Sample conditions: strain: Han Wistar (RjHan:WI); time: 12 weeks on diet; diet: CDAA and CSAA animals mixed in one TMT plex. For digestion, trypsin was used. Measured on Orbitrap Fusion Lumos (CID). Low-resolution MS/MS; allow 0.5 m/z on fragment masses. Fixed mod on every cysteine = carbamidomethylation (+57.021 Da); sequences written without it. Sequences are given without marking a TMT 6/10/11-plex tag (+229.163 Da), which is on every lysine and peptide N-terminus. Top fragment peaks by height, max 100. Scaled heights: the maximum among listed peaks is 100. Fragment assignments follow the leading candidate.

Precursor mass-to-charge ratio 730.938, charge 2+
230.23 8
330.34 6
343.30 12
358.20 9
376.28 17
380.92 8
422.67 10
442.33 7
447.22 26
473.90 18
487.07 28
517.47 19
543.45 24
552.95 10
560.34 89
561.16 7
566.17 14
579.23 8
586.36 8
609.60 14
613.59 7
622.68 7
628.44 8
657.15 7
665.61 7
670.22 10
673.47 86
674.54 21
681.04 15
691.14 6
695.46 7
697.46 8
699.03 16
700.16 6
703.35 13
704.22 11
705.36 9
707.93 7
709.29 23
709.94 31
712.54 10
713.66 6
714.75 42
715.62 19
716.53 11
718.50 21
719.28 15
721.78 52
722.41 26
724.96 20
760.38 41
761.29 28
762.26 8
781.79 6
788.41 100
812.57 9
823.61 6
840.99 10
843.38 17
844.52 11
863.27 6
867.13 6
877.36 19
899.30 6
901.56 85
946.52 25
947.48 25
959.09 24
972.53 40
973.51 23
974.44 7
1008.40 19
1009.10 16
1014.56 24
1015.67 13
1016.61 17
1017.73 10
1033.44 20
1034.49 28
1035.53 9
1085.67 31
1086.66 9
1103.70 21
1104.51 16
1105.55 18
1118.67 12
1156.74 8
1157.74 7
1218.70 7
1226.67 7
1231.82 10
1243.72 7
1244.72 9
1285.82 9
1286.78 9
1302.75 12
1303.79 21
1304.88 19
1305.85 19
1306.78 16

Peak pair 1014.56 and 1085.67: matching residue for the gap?
The gap comes to 71.11. The residue that fits is alanine (A), residue mass 71.04.

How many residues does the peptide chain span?
Residue count: 9.

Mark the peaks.
y1+ +K 376.28 | y2+ +A 447.22 | y4+ +IL 673.47 | y6+ +LD 901.56 | y7+ +D 1016.61 | y8+ +S 1103.70 | b1+ +Q 358.20 | b7+ 1014.56 | b8+ +A 1085.67 | a1+ 330.34 | b3+ or y3+ 560.34 | y5+ or b5+ 788.41 | prec-H2O++ 721.78 | y4+ isotope 674.54 | b7+ isotope 1015.67 | y7+ isotope 1017.73 | b8+ isotope 1086.66 | y8+ isotope 1104.51

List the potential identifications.
QSDLDILAK
Probability correct: 99%
Not ruled out: none close